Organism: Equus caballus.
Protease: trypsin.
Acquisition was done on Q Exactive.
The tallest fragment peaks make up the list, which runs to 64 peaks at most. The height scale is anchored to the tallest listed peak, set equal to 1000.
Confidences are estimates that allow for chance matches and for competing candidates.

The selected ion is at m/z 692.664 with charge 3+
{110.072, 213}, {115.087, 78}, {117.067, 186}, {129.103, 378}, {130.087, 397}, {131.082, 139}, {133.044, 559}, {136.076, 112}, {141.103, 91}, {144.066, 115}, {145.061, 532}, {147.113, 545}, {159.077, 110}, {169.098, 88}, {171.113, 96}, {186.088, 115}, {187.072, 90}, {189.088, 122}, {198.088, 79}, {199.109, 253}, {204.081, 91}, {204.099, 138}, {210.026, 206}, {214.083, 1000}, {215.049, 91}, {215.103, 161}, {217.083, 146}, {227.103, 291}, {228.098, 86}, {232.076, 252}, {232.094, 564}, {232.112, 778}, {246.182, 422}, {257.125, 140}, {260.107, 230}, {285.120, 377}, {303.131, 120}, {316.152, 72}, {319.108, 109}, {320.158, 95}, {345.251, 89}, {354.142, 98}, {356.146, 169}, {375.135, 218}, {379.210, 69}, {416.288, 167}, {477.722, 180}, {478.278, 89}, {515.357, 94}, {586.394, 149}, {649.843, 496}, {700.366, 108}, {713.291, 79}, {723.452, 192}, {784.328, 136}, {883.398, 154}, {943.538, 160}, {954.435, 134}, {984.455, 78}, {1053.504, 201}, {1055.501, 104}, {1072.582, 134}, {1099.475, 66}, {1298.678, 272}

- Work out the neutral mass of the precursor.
  First m/z − 1.00728, then × 3: 2074.970 Da.

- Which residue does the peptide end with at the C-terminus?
  Lysine, i.e. K.

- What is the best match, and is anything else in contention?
  SGSAC(+57.02)VDTPEEGYHAVAVVK
Confidence: confident
Not ruled out: none

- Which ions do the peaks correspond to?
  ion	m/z
y1+	147.113
y2+	246.182
y3+	345.251
y4+	416.288
y5+	515.357
y6+	586.394
y7+	723.452
y9+	943.538
y10+	1072.582
y12+	1298.678
y12++	649.843
y13++	700.366
b2+	145.061
b3+	232.094
b4+	303.131
y1-H2O+	129.103
y1-NH3+	130.087
b3-H2O+	214.083
b4-H2O+	285.120
a2+	117.067
a3+	204.099
internal SA-CO	131.082
internal SA	159.077
internal AV	171.113
internal EG	187.072
internal DT-CO	189.088
internal TP	199.109
internal AC(+57.02)-CO	204.081
internal VD	215.103
internal DT	217.083
internal PE	227.103
internal AC(+57.02)	232.076
internal C(+57.02)V-CO	232.112
internal C(+57.02)V	260.107
internal VDT	316.152
internal SAC(+57.02)	319.108
internal PEE	356.146
internal C(+57.02)VD	375.135
internal HAVA	379.210
internal PEEGYH	713.291
imm. H	110.072
imm. C(cam)	133.044
imm. Y	136.076

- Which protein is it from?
  Serotransferrin (TF, P27425), residues 437 to 456.

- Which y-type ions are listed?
  y1, y2, y3, y4, y5, y6, y7, y9, y10, y12 and y13.